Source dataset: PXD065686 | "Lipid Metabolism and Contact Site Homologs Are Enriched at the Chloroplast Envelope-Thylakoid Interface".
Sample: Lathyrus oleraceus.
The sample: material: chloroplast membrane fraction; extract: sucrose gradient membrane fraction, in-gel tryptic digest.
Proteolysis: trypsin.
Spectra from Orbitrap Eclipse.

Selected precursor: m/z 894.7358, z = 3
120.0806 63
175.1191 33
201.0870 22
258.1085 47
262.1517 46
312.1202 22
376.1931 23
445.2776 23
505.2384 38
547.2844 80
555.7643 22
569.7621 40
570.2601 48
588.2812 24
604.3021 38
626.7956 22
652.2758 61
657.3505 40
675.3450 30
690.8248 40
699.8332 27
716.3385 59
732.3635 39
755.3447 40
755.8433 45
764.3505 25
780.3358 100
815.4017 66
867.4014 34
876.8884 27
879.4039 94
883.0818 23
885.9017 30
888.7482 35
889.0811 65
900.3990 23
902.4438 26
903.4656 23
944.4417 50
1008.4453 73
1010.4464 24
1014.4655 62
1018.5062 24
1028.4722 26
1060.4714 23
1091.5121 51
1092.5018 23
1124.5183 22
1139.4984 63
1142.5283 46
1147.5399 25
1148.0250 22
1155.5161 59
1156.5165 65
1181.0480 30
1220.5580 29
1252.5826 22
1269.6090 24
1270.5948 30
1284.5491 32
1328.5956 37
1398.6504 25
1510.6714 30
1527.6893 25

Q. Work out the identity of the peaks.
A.
120.0806  F immonium
175.1191  y1
258.1085  b2
262.1517  y2
376.1931  y3
505.2384  y4
569.7621  b9-H2O²⁺
570.2601  b9-NH3²⁺
626.7956  b10-NH3²⁺
652.2758  y5
690.8248  b11-H2O²⁺
699.8332  b11²⁺
716.3385  y6-CH4SO
755.3447  b12-H2O²⁺
755.8433  b12-NH3²⁺
764.3505  b12²⁺
780.3358  y6
815.4017  y7-CH4SO
876.8884  y14-NH3²⁺
879.4039  y7
888.7482  p-H2O³⁺
889.0811  p-H2O³⁺ isotope
944.4417  y8-CH4SO
1008.4453  y8
1010.4464  b8-NH3
1091.5121  y9-CH4SO
1139.4984  b9-NH3
1155.5161  y9
1156.5165  b9
1220.5580  y10-CH4SO
1252.5826  b10-NH3
1269.6090  b10
1284.5491  y10
1398.6504  b11
1510.6714  b12-NH3
1527.6893  b12

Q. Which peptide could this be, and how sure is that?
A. QEIQERENELEEFEVQM[+15.9949]ENSR (high)